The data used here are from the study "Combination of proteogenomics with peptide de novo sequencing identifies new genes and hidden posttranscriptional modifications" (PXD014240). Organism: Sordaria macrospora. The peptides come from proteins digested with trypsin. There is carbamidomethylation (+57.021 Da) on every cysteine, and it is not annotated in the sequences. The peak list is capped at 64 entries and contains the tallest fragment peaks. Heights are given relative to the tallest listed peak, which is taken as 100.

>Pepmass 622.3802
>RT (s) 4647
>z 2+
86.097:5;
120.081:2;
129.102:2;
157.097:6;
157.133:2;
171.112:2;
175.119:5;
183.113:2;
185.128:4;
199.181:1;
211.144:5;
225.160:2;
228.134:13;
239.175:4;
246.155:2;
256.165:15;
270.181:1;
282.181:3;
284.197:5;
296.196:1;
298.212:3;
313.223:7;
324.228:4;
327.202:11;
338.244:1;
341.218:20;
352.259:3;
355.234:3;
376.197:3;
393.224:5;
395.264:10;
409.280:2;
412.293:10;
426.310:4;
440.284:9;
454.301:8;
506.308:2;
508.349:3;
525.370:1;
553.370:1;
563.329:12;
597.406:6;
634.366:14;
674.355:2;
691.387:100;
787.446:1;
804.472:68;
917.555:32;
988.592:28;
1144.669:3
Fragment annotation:
y1: 175.119
y2: 246.155
y3: 393.224
y4: 506.308
y5: 563.329
y6: 634.366
y7: 691.387
y8: 804.472
y9: 917.555
y10: 988.592
b2: 157.097
b3: 256.165
b4: 327.202
b5: 440.284
b6: 553.370
y3-NH3: 376.197
y7-NH3: 674.355
y8-NH3: 787.446
a2: 129.102
a5: 412.293
internal AL-CO: 157.133
internal VA: 171.112
internal AL: 185.128
internal GVA: 228.134
internal VAL: 284.197
internal ALL: 298.212
internal GVAL: 341.218
internal ALLG: 355.234
immonium L/I: 86.097
immonium F: 120.081
Best hit: VGVALLGAGIFAR 99%
Mods: none | Precursor mass error: +0.8 ppm | Intensity explained: 85% | From protein: NAD(P)-binding protein (SMACR_03815, A0A8S8ZHM1) | Protein's organism: Sordaria macrospora | Neutral mass: 1242.746 Da | Order not shown by the fragments: V1-G2